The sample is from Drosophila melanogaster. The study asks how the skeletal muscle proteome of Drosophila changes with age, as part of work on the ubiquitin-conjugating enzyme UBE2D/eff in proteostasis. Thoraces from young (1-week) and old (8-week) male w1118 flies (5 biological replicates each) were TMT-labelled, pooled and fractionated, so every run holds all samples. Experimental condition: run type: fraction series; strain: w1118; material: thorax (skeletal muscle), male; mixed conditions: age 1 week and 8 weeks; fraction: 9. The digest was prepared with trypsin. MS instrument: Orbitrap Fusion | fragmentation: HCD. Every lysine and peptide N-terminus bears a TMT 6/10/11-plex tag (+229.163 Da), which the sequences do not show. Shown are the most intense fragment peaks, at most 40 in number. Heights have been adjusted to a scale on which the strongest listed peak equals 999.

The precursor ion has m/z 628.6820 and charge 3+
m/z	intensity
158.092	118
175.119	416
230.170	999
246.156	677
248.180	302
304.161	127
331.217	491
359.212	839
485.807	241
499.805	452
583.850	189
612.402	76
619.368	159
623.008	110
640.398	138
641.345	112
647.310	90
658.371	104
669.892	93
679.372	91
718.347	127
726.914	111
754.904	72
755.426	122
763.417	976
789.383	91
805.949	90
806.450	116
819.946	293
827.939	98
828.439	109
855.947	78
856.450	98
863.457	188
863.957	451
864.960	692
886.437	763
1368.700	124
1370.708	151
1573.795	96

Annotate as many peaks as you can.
{"175.119": "y1", "246.156": "y2", "647.310": "y6", "718.347": "y7", "789.383": "y8", "886.437": "y9", "679.372": "y11(2+)", "763.417": "y13(2+)", "359.212": "b1", "641.345": "b4", "499.805": "b5(2+)", "583.850": "b7(2+)", "619.368": "b8(2+)", "669.892": "b9(2+)", "726.914": "b10(2+)", "755.426": "b11(2+)", "819.946": "b12(2+)", "158.092": "y1-17", "754.904": "y13-17(2+)", "331.217": "a1", "623.008": "parent-17(3+)", "640.398": "int. PANK", "230.170": "cleaved tag"}

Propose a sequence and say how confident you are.
EPANKPAATNGEAR - 99%

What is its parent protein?
GEO05313p1 (Dmel\CG1943, Q9VI56), residues 91 to 104.

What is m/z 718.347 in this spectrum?
It is y7 at m/z 718.347: the last 7 residues (ATNGEAR), charge 1+.